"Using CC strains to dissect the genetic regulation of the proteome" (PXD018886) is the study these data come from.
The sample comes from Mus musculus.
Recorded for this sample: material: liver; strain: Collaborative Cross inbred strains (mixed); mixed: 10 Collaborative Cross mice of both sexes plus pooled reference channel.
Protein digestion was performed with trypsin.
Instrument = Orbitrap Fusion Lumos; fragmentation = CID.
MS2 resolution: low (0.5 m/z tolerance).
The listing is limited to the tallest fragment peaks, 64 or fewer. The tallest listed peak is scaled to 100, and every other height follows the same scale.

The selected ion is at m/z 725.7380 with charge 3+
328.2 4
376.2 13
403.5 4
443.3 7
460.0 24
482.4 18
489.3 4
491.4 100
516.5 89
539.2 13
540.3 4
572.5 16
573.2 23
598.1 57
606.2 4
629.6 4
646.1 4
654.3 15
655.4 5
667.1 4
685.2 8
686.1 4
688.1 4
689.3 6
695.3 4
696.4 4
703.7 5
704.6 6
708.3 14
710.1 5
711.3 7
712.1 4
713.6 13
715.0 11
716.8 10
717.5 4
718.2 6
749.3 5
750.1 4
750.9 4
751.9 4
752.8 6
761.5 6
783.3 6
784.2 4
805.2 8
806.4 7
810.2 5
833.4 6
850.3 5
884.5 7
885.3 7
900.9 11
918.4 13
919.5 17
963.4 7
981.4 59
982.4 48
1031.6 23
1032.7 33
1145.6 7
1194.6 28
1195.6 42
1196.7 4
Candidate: (tmt)-ELYLGLLYPTEDYK(tmt) (high, 99%)
Share of listed intensity explained: 56% | Cleavages seen: 8 of 13 | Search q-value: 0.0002 | From protein: Trafficking protein particle complex subunit 2-like protein (Trappc2l, Q9JME7) | Position in protein: 55-68 | Taxon: Mus musculus | Observed mass: 2174.192 Da | Order taken from the database: E1-L6
Fragment ions:
* 376.2 = y1
* 539.2 = y2
* 654.3 = y3
* 783.3 = y4
* 884.5 = y5
* 981.4 = y6
* 491.4 = y6(2+)
* 573.2 = y7(2+)
* 918.4 = b6
* 460.0 = b6(2+)
* 1031.6 = b7
* 516.5 = b7(2+)
* 1194.6 = b8
* 598.1 = b8(2+)
* 761.5 = b11(2+)
* 900.9 = b13(2+)
* 963.4 = y6-H2O
* 540.3 = y2 M+1
* 655.4 = y3 M+1
* 784.2 = y4 M+1